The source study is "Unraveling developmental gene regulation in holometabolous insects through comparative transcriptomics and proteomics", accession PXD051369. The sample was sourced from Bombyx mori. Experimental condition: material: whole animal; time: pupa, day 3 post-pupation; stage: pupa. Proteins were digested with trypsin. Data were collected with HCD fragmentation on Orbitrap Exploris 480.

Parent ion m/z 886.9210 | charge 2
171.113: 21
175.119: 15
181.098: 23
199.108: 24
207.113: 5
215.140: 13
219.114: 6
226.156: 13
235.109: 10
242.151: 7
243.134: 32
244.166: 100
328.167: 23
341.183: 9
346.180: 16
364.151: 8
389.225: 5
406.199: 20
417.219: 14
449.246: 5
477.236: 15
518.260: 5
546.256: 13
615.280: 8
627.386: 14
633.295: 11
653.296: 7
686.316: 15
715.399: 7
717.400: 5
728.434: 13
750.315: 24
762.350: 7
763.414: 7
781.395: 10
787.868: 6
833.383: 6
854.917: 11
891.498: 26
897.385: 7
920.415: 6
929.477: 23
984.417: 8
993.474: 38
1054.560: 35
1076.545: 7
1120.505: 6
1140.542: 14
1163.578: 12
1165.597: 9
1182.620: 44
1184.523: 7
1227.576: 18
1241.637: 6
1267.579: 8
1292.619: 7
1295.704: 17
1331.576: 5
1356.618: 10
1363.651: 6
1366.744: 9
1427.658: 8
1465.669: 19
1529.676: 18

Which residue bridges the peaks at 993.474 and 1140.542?
The residue mass of phenylalanine (F) is 147.068, which matches the gap of 147.068.

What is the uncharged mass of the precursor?
1771.827 Da, where the mass equals 2 times (m/z − 1.00728).

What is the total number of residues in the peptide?
The peptide is 15 residues long.

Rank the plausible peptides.
1. PTFAESFPDKFM[Oxidation]DPK, probability 90%

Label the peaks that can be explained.
a2+ 171.113
b2-H2O+ 181.098
b2+ 199.108
int. SF-CO 207.113
int. FA 219.114
y2-H2O+ 226.156
int. SF 235.109
y2+ 244.166
b3-H2O+ 328.167
y3-H2O+ 341.183
b3+ 346.180
int. ESF 364.151
b4+ 417.219
a5+ 518.260
b5+ 546.256
b6-H2O+ 615.280
b6+ 633.295
y5+ 653.296
y6-CH4SO+ 717.400
int. PDKFM[Oxidation]D 750.315
b7-H2O+ 762.350
y6+ 781.395
y13++ 787.868
parent-CH4SO++ 854.917
y8-CH4SO+ 929.477
y8+ 993.474
y9-CH4SO+ 1076.545
y9+ 1140.542
y10-CH4SO+ 1163.578
y10+ 1227.576
y11-CH4SO+ 1292.619
y11+ 1356.618
y12-CH4SO+ 1363.651
y12+ 1427.658
b13-CH4SO+ 1465.669
b13+ 1529.676

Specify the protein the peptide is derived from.
Phenoloxidase subunit 1 (Q27451), residues 145 to 159 (shared; other genes: 2).